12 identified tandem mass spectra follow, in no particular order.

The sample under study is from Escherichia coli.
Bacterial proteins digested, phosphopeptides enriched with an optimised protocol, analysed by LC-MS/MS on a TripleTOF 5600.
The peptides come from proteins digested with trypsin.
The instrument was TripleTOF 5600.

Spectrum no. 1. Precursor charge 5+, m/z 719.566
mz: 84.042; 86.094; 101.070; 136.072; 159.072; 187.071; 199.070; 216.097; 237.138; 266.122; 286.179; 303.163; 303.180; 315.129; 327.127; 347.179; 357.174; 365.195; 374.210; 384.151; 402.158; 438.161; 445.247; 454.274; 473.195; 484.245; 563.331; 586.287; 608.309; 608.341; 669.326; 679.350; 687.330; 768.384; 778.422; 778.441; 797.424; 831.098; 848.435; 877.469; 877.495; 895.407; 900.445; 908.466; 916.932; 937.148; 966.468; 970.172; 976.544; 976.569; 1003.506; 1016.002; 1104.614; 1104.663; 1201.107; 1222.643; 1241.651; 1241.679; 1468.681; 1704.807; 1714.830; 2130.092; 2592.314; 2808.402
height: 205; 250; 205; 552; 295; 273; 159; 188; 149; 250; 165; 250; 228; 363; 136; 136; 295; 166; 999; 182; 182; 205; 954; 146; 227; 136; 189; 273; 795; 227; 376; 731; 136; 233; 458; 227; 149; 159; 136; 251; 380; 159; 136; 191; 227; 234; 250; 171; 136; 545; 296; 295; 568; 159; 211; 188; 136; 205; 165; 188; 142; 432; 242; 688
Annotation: 303.180 [y3+ +GAR]; 374.210 [y4+ +A]; 445.247 [y5+ +A]; 608.309 [y6+ +Y]; 679.350 [y7+ +A]; 778.422 [y8+ +V]; 877.495 [y9+ +V]; 976.569 [y10+ +V]; 1104.614 [y11+ +Q]; 1241.679 [y12+ +H]; 797.424 [y22+++]; 831.098 [y23+++ +T]; 2592.314 [y24+ +T]; 2808.402 [y26+ +SE]; 1003.506 [y28+++ +TV]; 187.071 [b2+ +DA]; 315.129 [b3+ +Q]; 402.158 [b4+ +S]; 473.195 [b5+ +A]; 586.287 [b6+ +L]; 687.330 [b7+ +T]; 384.151 [b4-H2O+]; 669.326 [b7-H2O+]; 768.384 [b8-H2O+]; 216.097 [internal-QS]; 266.122 [internal-HQ]; 365.195 [internal-VHQ]; 86.094 [immonium L/I]; 101.070 [immonium Q]
Best hit: DAQSALTVSETTFGRDFNEALVHQVVVAYAAGAR
ID confidence: firm
Bond coverage: 20 of 33; Observed mass: 3592.794 Da

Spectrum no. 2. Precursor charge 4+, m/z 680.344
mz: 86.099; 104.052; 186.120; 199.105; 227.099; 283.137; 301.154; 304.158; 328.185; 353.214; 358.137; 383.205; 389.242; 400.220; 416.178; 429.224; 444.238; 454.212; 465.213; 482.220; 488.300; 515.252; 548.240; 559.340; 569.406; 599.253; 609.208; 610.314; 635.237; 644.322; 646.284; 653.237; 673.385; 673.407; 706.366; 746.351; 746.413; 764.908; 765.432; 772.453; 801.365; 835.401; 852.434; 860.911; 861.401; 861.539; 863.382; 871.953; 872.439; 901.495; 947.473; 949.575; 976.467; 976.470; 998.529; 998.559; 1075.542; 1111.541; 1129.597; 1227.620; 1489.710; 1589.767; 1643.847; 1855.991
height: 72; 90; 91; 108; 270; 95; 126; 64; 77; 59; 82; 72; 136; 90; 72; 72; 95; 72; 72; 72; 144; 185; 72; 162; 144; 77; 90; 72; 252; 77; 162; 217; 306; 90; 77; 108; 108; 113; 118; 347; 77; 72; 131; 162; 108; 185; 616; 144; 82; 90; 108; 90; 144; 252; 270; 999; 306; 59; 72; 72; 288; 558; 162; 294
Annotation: 389.242 [y3+ +LEK]; 488.300 [y4+ +V]; 559.340 [y5+ +A]; 673.385 [y6+ +N]; 772.453 [y7+ +V]; 901.495 [y8+ +E]; 998.559 [y9+ +P]; 1129.597 [y10+ +M]; 764.908 [y14++]; 1643.847 [y15+ +D]; 871.953 [y16++ +V]; 1855.991 [y17+ +L]; 653.237 [b5+]; 863.382 [b7+ +PI]; 976.467 [b8+ +L]; 1075.542 [b9+ +V]; 1589.767 [b14+]; 860.911 [b15++ +M]; 186.120 [y3-H2O++]; 454.212 [b4-H3PO4+]; 635.237 [b5-H2O+]; 383.205 [b7-H3PO4++]; 746.413 [b14-H3PO4++]; 301.154 [internal-DGK]; 328.185 [internal-LVD]; 400.220 [internal-VDGK]; 416.178 [internal-DGKD]; 86.099 [immonium L/I]; 104.052 [immonium M]
Best hit: NRS(+79.97)NTPILVDGKDVMPEVNAVLEK
ID confidence: good
Runners-up: NRSNT(+79.97)PILVDGKDVMPEVNAVLEK, speculative
The site of the modification is ambiguous.
Bond coverage: 13 of 23; Observed mass: 2717.347 Da

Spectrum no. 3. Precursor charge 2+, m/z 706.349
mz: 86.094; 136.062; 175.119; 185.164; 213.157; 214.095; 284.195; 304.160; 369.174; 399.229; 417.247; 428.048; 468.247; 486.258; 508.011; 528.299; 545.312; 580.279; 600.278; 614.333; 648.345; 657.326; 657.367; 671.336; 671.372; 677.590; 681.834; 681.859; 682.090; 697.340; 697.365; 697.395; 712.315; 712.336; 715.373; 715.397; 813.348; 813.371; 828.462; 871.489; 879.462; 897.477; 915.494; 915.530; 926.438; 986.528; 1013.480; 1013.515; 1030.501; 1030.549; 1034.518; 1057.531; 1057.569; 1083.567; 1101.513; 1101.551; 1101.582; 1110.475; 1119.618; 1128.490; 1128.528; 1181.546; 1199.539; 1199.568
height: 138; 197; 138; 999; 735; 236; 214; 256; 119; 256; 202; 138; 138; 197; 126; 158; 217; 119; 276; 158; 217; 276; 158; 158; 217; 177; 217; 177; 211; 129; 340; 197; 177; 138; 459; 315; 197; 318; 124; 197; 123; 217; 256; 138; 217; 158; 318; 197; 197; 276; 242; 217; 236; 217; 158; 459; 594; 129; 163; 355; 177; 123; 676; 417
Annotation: 175.119 [y1+ +R]; 304.160 [y2+ +E]; 417.247 [y3+ +L]; 545.312 [y4+ +Q]; 712.315 [y5+ +S(+79.97)]; 813.348 [y6+ +T]; 926.438 [y7+ +I]; 1013.480 [y8+ +S]; 1128.490 [y9+ +D]; 1199.539 [y10+ +A]; 600.278 [y10++]; 213.157 [b2+ +LV]; 284.195 [b3+ +A]; 399.229 [b4+ +D]; 486.258 [b5+ +S]; 614.333 [y5-H3PO4+]; 715.373 [y6-H3PO4+]; 828.462 [y7-H3PO4+]; 915.494 [y8-H3PO4+]; 1030.501 [y9-H3PO4+]; 1110.475 [y9-H2O+]; 1101.551 [y10-H3PO4+]; 468.247 [b5-H2O+]; 897.477 [b9-H3PO4+]; 185.164 [a2+]; 657.367 [prec-H3PO4++]; 697.340 [prec-H2O++]; 86.094 [immonium L/I]
Best hit: LVADSITS(+79.97)QLER
ID confidence: firm
Bond coverage: 10 of 11; Observed mass: 1410.683 Da

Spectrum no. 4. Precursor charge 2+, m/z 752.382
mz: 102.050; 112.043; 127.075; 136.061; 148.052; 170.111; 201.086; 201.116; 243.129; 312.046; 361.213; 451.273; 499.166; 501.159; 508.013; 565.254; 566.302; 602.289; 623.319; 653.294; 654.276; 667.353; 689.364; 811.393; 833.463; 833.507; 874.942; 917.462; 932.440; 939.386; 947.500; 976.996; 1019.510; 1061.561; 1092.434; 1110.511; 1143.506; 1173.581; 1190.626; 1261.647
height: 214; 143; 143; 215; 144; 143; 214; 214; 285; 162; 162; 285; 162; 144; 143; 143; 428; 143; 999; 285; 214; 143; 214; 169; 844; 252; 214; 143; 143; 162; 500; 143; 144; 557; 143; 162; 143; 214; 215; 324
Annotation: 451.273 [y3+ +YLR]; 566.302 [y4+ +D]; 623.319 [y5+ +G]; 833.463 [y7+ +PL]; 947.500 [y8+ +N]; 1061.561 [y9+ +N]; 653.294 [b6-H2O+]; 654.276 [b6-NH3+]
Best hit: ELAENNPLGDYLR
ID confidence: good
Bond coverage: 6 of 12; Observed mass: 1502.749 Da

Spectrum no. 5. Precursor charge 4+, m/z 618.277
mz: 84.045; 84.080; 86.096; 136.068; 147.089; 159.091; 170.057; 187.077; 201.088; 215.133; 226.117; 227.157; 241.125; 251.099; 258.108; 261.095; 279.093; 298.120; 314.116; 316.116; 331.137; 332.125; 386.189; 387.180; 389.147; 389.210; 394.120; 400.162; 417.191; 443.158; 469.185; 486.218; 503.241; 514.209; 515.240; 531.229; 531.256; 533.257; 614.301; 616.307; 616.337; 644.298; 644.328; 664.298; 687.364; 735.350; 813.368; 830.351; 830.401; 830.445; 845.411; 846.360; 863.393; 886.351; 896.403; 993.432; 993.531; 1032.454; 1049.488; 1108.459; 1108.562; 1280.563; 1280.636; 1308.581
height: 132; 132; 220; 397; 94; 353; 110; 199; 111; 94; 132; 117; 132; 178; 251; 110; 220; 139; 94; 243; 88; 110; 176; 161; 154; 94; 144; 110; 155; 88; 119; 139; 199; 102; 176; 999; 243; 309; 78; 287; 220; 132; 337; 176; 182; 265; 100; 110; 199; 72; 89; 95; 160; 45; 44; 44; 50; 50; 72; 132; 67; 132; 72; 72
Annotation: 533.257 [y4+]; 664.298 [y5+ +M]; 863.393 [y7+ +QA]; 1049.488 [y8+ +W]; 417.191 [b3+ +REM]; 531.229 [b4+ +N]; 644.328 [b5+ +I]; 993.432 [b8+ +ADY]; 1108.459 [b9+ +D]; 387.180 [y3-NH3+]; 515.240 [y4-H2O+]; 846.360 [y7-NH3+]; 1032.454 [y8-NH3+]; 400.162 [b3-NH3+]; 514.209 [b4-NH3+]; 813.368 [b7-NH3+]; 503.241 [a4+]; 314.116 [internal-AME-H2O]; 316.116 [internal-DAE]; 332.125 [internal-AME]; 389.147 [internal-MEQ]; 84.045 [immonium E-H2O]; 84.080 [immonium K-NH3]; 86.096 [immonium L/I]; 159.091 [immonium W]
Best hit: REMNIADYDAELWQAMEQEK
ID confidence: good
Bond coverage: 9 of 19; Observed mass: 2469.079 Da

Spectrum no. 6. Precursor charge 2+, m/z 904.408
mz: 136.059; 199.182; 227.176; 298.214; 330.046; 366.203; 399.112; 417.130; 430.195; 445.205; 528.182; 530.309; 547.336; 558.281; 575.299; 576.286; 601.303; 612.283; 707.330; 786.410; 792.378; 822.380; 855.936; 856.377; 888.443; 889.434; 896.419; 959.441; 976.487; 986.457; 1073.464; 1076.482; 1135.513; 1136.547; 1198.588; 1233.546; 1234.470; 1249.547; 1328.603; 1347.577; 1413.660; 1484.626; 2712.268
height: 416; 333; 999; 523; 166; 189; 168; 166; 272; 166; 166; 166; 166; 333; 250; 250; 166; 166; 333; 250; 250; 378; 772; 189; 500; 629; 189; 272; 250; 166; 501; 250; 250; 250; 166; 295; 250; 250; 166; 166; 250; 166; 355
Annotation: 575.299 [y4+]; 1073.464 [y8+]; 227.176 [b2+ +LL]; 298.214 [b3+ +A]; 822.380 [b7+]; 1347.577 [b11+]; 888.443 [y7-H3PO4+]; 558.281 [b5-NH3+]; 1135.513 [b10-H3PO4+]; 1249.547 [b11-H3PO4+]; 199.182 [a2+]
Best hit: LLAYNC(+57.02)SPS(+79.97)FNWQK
ID confidence: good
Bond coverage: 6 of 13; Observed mass: 1806.801 Da

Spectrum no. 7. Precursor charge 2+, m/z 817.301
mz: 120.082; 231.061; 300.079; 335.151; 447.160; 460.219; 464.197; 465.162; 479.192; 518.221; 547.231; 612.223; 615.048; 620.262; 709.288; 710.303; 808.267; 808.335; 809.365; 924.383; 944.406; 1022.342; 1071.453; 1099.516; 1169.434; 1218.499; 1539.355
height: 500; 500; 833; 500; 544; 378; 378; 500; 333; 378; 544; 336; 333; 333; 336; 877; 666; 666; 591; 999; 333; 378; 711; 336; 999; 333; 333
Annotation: 335.151 [y2+ +C(+57.02)R]; 464.197 [y3+ +E]; 808.267 [y5+ +YT(+79.97)]; 1169.434 [y8+ +FDV]; 231.061 [b2+ +DD]; 465.162 [b4+ +SF]; 612.223 [b5+ +F]; 447.160 [y3-NH3+]; 547.231 [y4-H3PO4+]; 710.303 [y5-H3PO4+]; 809.365 [y6-H3PO4+]; 924.383 [y7-H3PO4+]; 1071.453 [y8-H3PO4+]; 300.079 [b3-H2O+]; 120.082 [immonium F]
Best hit: DDSFFDVYT(+79.97)EC(+57.02)R
ID confidence: firm
Bond coverage: 6 of 11; Observed mass: 1632.587 Da

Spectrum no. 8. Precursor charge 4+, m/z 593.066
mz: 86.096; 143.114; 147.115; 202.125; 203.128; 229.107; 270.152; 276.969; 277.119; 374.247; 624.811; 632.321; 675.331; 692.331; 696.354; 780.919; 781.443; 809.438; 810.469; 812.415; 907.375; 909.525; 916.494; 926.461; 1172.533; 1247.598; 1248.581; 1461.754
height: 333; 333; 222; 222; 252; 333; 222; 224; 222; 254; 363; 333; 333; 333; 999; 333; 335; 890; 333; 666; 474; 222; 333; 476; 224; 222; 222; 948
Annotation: 147.115 [y1+ +K]; 374.247 [y4+ +GGI]; 812.415 [y8+]; 926.461 [y9+ +N]; 1247.598 [y12+ +PSH]; 1461.754 [y14+ +IT]; 780.919 [y15++ +V]; 696.354 [b8+]; 809.438 [b9+ +I]; 86.096 [immonium L/I]
Best hit: KGGPLADGIVITPSHNPPEDGGIK
ID confidence: good
Bond coverage: 8 of 23; Observed mass: 2368.235 Da

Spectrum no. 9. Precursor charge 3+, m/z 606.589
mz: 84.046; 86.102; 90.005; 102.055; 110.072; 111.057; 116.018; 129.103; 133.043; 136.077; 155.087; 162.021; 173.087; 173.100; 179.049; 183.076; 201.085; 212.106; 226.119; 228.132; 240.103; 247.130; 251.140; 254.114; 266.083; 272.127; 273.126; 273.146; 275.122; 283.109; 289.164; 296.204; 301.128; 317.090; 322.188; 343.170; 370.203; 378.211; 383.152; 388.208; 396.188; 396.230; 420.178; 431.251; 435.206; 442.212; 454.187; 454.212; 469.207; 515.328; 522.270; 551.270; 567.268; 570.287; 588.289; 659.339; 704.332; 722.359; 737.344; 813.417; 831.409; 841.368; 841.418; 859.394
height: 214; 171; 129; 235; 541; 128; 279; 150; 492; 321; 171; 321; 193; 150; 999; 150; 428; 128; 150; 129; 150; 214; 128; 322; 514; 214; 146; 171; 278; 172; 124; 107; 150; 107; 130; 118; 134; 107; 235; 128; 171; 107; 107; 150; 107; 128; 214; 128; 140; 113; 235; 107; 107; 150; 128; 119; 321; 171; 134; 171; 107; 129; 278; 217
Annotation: 179.049 [y1+ +C(+57.02)]; 266.083 [y2+ +S]; 201.085 [b2+ +EA]; 272.127 [b3+ +A]; 722.359 [b7+]; 859.394 [b8+ +H]; 183.076 [b2-H2O+]; 254.114 [b3-H2O+]; 383.152 [b4-H2O+]; 454.187 [b5-H2O+]; 567.268 [b6-H2O+]; 704.332 [b7-H2O+]; 102.055 [a1+]; 322.188 [internal-AIH]; 84.046 [immonium E-H2O]; 110.072 [immonium H]; 133.043 [immonium C(cam)]; 136.077 [immonium Y]
Best hit: EAAEAIHHYLEGAC(+57.02)SC(+57.02)
ID confidence: good
Bond coverage: 6 of 15; Observed mass: 1816.745 Da

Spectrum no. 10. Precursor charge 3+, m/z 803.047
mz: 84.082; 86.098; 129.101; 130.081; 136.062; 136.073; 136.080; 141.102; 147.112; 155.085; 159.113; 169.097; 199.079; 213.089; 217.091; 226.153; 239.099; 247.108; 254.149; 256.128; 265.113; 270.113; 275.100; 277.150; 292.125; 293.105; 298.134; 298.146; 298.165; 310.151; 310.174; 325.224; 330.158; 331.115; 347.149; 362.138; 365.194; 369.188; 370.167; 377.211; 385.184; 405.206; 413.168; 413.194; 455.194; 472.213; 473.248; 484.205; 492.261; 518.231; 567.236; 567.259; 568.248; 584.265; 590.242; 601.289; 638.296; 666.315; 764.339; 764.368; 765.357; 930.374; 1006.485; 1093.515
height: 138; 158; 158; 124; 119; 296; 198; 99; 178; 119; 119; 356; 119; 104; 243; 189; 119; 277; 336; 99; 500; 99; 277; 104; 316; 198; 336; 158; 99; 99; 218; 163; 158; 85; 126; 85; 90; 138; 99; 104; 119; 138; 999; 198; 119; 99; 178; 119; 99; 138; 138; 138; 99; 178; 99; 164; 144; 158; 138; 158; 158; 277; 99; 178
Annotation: 147.112 [y1+ +K]; 310.174 [y2+ +Y]; 473.248 [y3+ +Y]; 601.289 [y4+ +Q]; 764.368 [y5+ +Y]; 1006.485 [y7+ +EI]; 1093.515 [y8+ +S]; 930.374 [b9+]; 129.101 [y1-H2O+]; 584.265 [y4-NH3+]; 275.100 [b2-H2O+]; 265.113 [a2+]; 254.149 [internal-PGV]; 413.168 [internal-PAED]; 455.194 [internal-YQY]; 567.236 [internal-PAEDPG]; 86.098 [immonium L/I]
Best hit: EYAPAEDPGVVSVSEIYQYYK
ID confidence: good
Bond coverage: 8 of 20; Observed mass: 2406.119 Da

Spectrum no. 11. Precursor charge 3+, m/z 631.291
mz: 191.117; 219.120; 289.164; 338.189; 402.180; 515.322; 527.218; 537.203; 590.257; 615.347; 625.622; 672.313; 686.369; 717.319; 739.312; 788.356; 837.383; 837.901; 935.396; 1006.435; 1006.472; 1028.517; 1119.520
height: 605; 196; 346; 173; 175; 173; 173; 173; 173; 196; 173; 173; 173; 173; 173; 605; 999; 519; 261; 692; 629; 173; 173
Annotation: 289.164 [y2+ +NR]; 717.319 [y6+]; 788.356 [y7+ +A]; 1006.472 [y9+ +AF]; 837.383 [y16++]; 191.117 [a2+]; 625.622 [prec-NH3+++]
Best hit: FAGTGDSHIAFASPDENR
ID confidence: good
Bond coverage: 5 of 17; Observed mass: 1890.851 Da

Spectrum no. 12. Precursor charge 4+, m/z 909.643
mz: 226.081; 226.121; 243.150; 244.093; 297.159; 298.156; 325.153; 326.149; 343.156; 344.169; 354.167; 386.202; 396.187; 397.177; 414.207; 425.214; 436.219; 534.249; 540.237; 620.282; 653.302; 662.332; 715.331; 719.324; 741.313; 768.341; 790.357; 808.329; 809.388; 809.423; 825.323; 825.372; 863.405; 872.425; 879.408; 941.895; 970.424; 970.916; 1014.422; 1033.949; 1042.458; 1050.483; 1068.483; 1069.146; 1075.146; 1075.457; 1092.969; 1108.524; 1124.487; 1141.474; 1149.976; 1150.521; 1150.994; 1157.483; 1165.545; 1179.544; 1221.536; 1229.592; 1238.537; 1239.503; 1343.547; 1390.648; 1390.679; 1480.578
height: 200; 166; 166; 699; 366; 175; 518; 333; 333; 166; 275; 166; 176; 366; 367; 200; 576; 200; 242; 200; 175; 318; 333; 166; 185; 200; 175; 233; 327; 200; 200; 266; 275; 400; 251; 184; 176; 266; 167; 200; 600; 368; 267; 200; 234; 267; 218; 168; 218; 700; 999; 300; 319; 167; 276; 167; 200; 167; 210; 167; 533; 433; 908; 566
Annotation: 436.219 [y4+]; 1141.474 [y11+]; 1480.578 [y14+ +HSD]; 941.895 [y18++]; 1092.969 [y22++]; 1149.976 [y23++ +N]; 244.093 [b2+ +EN]; 343.156 [b3+ +V]; 1238.537 [b12+]; 226.081 [b2-H2O+]; 325.153 [b3-H2O+]; 396.187 [b4-H2O+]; 397.177 [b4-NH3+]; 1221.536 [b12-NH3+]; 425.214 [internal-PNNV]; 540.237 [internal-PNNVD]
Best hit: ENVAPNNVDNNGVNTGSGGTMLHSDGSSMNNDGMTK
ID confidence: good
Bond coverage: 9 of 35; Observed mass: 3634.543 Da